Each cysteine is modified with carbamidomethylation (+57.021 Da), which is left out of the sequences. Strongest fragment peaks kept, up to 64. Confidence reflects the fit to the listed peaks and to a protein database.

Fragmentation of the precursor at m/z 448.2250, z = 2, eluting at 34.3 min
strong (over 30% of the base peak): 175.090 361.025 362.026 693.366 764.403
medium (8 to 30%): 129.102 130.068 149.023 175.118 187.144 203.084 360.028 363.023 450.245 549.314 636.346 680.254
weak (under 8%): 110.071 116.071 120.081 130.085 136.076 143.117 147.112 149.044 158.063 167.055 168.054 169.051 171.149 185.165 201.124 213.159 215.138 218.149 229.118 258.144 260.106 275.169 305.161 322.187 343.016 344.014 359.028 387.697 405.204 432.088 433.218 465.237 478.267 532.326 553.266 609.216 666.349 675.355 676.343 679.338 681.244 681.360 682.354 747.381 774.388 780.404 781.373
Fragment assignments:
y_1 +R 175.12
y_2 +F 322.19
y_3 +Q 450.25
y_4 +V 549.31
y_5 +S 636.35
y_6 +G 693.37
y_7 +A 764.40
b_2 +MA 203.08
b_3 +G 260.11
y_2-NH3 305.16
y_3-NH3 433.22
y_6-H2O 675.36
y_6-NH3 676.34
y_7-NH3 747.38
a_2 175.09
immonium F 120.08
First choice: MAGSVQFR 99%
Mods: none
Chemical formula: C38H62N12O11S
Monoisotopic mass: 894.4382 Da
Error: -3.0 ppm
Bond coverage: 7 of 7

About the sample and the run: Species of origin: Homo sapiens. Fragment ions were generated by HCD.